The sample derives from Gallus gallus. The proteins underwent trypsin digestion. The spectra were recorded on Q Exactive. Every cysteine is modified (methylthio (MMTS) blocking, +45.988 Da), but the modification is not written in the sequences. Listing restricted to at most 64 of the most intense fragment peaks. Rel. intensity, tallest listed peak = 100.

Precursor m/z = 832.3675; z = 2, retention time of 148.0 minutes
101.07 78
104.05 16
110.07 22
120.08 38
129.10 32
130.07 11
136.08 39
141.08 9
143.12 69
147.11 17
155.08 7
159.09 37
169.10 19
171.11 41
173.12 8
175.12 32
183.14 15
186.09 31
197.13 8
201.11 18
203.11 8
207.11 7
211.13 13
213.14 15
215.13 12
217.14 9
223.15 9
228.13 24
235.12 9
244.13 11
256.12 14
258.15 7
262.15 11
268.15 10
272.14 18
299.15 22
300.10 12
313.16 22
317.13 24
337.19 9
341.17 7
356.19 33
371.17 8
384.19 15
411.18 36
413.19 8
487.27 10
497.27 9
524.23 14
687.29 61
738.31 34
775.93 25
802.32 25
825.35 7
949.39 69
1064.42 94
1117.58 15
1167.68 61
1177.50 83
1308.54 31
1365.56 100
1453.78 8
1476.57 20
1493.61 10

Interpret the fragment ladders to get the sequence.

Precursor at m/z 832.3675 and 2+, hence neutral mass 1662.720 Da.

The y ladder begins at 19.018 (water plus a proton) and is read from the C-terminus:
y1 175.12: +156.10 = R
y2 262.15: +87.03 = S
y4 524.23: +262.08 = perhaps C(+45.99) + L/I, or D + F, or D + M(+15.99), or M + M (order unknown)
y5 687.29: +163.06 = Y
y6 802.32: +115.03 = D
y7 949.39: +147.07 = F
y8 1064.42: +115.03 = D
y9 1177.50: +113.08 = L/I
y10 1308.54: +131.04 = M
y11 1365.56: +57.02 = G
y12 1493.61: +128.05 = Q
Remainder from the last y ion to MH+: 170.12 = perhaps A + V, or G + L/I (order unknown)

b series (read from the N-terminus; start 1.007, a proton):
b2 171.11: +170.10 = perhaps A + V, or G + L/I (order unknown)
b4 356.19: +185.08 = perhaps A + N, or G + Q (order unknown)

Combined: [gap 170.10]QGMLDFDY[gap 262.08]SR. These steps give only the mass of each gap. I and L are not distinguished.

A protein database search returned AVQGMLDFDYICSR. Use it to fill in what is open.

170.10 = AV (calculated 170.106)
262.08 = IC[Methylthio] (calculated 262.081)
Its calculated mass is 1662.720 Da, and the precursor gives 1662.720.

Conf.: almost certain, 99%
Interpreted peaks: 101.07: imm Q; 104.05: imm M; 120.08: imm F; 136.08: imm Y; 143.12: a2+; 171.11: b2+; 175.12: y1+; 262.15: y2+; 317.13: int. QGM; 356.19: b4+; 524.23: y4+; 687.29: y5+; 738.31: y12-H2O++; 802.32: y6+; 949.39: y7+; 1064.42: y8+; 1177.50: y9+; 1308.54: y10+; 1365.56: y11+; 1476.57: y12-NH3+; 1493.61: y12+